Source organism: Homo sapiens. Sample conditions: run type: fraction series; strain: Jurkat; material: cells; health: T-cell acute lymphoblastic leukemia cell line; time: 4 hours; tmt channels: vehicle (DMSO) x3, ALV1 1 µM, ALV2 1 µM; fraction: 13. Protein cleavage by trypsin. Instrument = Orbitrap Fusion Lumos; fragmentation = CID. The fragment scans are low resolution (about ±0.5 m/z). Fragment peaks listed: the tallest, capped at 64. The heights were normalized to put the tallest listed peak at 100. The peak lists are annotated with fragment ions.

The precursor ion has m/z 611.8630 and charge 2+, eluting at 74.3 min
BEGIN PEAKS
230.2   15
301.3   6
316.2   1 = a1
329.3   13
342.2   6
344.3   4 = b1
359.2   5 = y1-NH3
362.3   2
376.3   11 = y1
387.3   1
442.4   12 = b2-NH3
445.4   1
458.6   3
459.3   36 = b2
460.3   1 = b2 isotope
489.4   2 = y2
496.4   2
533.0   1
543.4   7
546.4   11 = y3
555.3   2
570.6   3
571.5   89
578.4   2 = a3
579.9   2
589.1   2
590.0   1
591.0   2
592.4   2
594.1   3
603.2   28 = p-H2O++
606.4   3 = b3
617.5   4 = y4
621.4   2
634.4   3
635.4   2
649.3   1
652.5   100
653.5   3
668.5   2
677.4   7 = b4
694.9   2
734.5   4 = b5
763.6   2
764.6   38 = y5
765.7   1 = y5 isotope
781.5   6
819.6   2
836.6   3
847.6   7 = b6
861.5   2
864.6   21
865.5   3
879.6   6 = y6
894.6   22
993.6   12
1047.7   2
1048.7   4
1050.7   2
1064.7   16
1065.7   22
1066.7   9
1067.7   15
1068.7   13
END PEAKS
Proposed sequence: (+229.16)-NDFAGLK(+229.16) 0.99
Formula: C50[13C]8H93N11[15N]2O15
Precursor error: -0.7 ppm
Explained intensity: 30%
Protein match: Slit homolog 1 protein (SLIT1, O75093)
Location: 79-85
Precursor neutral mass: 1221.711 Da
Order taken from the database: none